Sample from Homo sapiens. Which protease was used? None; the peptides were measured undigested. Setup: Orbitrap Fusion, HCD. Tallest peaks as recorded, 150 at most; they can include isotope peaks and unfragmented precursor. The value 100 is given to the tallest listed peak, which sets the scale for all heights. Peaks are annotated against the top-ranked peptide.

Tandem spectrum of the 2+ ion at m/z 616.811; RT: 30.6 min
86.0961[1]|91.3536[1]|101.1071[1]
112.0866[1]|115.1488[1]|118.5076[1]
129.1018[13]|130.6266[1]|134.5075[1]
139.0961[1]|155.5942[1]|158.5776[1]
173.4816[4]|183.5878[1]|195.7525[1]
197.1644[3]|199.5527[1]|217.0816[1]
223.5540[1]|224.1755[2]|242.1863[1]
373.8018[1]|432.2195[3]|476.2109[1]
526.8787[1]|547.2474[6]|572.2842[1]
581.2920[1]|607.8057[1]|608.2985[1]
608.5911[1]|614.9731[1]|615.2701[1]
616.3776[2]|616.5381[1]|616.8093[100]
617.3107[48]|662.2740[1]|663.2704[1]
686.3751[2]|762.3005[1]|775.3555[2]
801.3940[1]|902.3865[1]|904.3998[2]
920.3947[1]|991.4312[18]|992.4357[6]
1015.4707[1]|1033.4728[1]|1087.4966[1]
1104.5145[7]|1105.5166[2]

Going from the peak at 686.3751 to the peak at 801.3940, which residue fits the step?
Delta = 115.0189; match: aspartate (D) (residue mass 115.0269).

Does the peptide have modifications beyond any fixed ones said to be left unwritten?
Nope.

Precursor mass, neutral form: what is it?
The expression (m/z − 1.00728) × 2 evaluates to 1231.607 Da.

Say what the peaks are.
parent(2+) (616.8093) | parent(2+) 13C (617.3107) | y9 (991.4312) | y10 (1104.5145) | y9 13C (992.4357) | y5 (547.2474) | y4 (432.2195) | y10 13C (1105.5166) | y7 (775.3555) | y8 (904.3998) | b6 (686.3751) | b2-18 (224.1755) | b10(2+) (572.2842) | parent-18(2+) (607.8057) | y6 (662.2740) | b2 (242.1863) | internal SE (217.0816) | imm. L/I (86.0961) | b7 (801.3940) | a1 (101.1071) | parent-17(2+) (608.2985) | y10-17 (1087.4966) | imm. R-17 (112.0866)

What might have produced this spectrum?
KLSELDDRADA
Chance of being right: 0.99
Other contenders: none in contention

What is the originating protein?
Vesicle-associated membrane protein 1 (VAMP1, P23763), residues 61 to 71; the same sequence is also encoded elsewhere (other genes: 2).